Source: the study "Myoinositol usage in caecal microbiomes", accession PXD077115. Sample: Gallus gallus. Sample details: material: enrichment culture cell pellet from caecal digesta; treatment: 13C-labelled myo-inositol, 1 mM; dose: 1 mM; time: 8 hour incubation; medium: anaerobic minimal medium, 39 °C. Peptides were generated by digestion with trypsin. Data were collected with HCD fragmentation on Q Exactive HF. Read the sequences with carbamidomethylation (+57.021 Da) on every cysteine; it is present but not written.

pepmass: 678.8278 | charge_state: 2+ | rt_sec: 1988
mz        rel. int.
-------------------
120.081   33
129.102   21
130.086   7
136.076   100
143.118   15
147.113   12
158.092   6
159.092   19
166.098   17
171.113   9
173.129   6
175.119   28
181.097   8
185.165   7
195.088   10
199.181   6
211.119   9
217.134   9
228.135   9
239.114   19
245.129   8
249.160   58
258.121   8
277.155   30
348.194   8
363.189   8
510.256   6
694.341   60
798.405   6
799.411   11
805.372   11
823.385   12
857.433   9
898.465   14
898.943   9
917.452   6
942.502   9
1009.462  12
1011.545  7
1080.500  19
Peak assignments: immonium F (120.081), y1-18 (129.102), y1-17 (130.086), immonium Y (136.076), y1 (147.113), immonium W (159.092), a2 (249.160), b2 (277.155), b3 (348.194), y3 (363.189), y4 (510.256), y6 (694.341), y7-18 (805.372), y7 (823.385), y8 (1009.462), y9 (1080.500)
Possible identities: {"LYAWEPSFSEK": 0.99}
Mods: none; Molecular formula: C65H89N13O19; Mass error: +0.9 ppm; Backbone bonds with an ion: 7 of 10; Protein match: ATP binding cassette subfamily C member 3 (ABCC3, F1NM51); Protein positions: 507-517; Taxon: Gallus gallus; Observed mass: 1355.641 Da